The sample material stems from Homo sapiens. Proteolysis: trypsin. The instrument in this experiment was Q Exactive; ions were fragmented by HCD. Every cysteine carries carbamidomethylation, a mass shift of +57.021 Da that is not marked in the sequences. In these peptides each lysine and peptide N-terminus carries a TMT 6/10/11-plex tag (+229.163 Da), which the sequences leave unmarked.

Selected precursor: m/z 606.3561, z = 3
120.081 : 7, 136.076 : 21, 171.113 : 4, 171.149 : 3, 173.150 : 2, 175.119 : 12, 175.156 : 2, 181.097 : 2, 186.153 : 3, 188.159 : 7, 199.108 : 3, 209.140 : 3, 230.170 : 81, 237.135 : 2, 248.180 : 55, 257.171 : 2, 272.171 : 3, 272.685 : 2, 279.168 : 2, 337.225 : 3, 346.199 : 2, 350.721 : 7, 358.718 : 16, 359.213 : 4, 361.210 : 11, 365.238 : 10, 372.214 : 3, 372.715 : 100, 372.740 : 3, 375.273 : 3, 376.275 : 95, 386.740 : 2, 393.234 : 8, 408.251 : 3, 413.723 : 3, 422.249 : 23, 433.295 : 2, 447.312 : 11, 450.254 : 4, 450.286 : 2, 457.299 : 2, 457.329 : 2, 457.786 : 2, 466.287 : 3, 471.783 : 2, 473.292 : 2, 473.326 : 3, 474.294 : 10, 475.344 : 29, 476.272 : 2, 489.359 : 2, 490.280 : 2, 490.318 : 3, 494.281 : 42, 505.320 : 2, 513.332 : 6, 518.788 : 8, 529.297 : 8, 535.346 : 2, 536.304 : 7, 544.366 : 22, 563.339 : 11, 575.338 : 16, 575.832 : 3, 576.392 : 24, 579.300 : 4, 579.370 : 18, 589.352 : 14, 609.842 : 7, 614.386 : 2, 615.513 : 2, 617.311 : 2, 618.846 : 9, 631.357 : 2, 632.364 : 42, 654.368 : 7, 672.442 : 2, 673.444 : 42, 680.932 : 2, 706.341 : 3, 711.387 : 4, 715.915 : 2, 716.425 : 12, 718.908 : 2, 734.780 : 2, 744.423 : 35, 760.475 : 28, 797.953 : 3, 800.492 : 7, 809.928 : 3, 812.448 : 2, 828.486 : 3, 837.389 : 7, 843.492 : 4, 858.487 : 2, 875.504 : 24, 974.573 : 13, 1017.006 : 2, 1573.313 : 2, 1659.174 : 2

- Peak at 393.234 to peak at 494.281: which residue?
  The gap equals 101.047 and corresponds to threonine (T), which has a residue mass of 101.048.

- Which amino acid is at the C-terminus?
  That is lysine (K).

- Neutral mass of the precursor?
  The neutral mass is 1816.046 Da, from (m/z − 1.00728) × 3.

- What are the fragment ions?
  136.08 (immonium Y), 171.11 (int. PT-CO), 181.10 (int. PT-H2O), 199.11 (int. PT), 209.14 (int. HV-CO), 230.17 (cleaved tag), 237.14 (int. HV), 337.23 (y4(2+)), 365.24 (a1), 372.72 (b4(2+)), 376.28 (y1), 393.23 (b1), 422.25 (b5(2+)), 466.29 (a2), 471.78 (b6(2+)), 475.34 (y2), 476.27 (b2-H2O), 494.28 (b2), 529.30 (b7(2+)), 576.39 (y3), 579.37 (a3), 589.35 (b3-H2O), 673.44 (y4), 716.43 (a4), 744.42 (b4), 760.48 (y5), 843.49 (b5), 875.50 (y6), 974.57 (y7)

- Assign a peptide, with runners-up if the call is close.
  YTLHVVDSPTVK (99%)

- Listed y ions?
  y1, y2, y3, y4, y5, y6 and y7.

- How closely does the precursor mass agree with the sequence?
  The error is -2.0 ppm relative to the theoretical m/z of 606.3573.

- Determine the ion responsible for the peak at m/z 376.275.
  The peak at m/z 376.275 is assigned to y1, which represents the last residue (K), charge 1+.